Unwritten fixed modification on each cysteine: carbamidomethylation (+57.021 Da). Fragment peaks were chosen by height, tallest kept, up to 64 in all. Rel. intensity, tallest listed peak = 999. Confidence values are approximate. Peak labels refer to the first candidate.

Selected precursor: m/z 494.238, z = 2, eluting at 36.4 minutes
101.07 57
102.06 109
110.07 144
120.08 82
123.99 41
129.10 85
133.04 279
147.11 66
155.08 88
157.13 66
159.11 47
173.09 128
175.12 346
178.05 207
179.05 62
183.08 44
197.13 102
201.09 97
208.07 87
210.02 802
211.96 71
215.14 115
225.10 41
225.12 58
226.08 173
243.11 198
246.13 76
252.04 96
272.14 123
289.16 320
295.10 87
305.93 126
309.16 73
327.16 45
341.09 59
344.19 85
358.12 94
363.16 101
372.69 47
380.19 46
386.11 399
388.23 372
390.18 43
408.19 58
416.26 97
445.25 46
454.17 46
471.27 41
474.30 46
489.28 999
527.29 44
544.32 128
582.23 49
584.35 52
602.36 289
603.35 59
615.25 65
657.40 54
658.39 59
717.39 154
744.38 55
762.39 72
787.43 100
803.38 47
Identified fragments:
- y1 +R, 175.12
- y2 +N, 289.16
- y3 +V, 388.23
- y4 +T, 489.28
- y5 +L, 602.36
- y6 +C, 762.39
- b2 +[Gln->pyro-Glu]-QN, 226.08
- b3 +C, 386.11
- y2-17, 272.14
- y4-18, 471.27
- y5-18, 584.35
- y6-18, 744.38
- y6-18^2, 372.69
- b2-18, 208.07
- b5-18, 582.23
- a3, 358.12
- internal LT-18, 197.13
- internal LT, 215.14
- imm. Q, 101.07
- imm. C(cam), 133.04
Best match: [Gln->pyro-Glu]-QNCLTVNR - 99%
Mods: cyclisation to pyroglutamate on the N-terminus | Bond coverage: 6 of 7 | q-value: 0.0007 | Precursor neutral mass: 986.461 Da

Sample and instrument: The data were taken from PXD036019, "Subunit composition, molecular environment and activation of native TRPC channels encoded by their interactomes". Species in the dataset: Mus musculus and Rattus norvegicus. Brain plasma membrane-enriched fractions solubilised in ComplexioLyte CL-47 or CL-91; anti-TRPC antibody affinity purification on Dynabeads; SDS-PAGE, lanes split at 50 kDa, in-gel tryptic digest; nanoLC C18, positive-mode DDA on LTQ Orbitrap XL or Q Exactive HF-X. The sample: material: brain plasma membrane-enriched fraction; genotype: TRPC1 knockout; treatment: affinity purification with anti-TRPC1 antibodies (1A+1B); extract: solubilised in ComplexioLyte CL-91. Protease used: trypsin.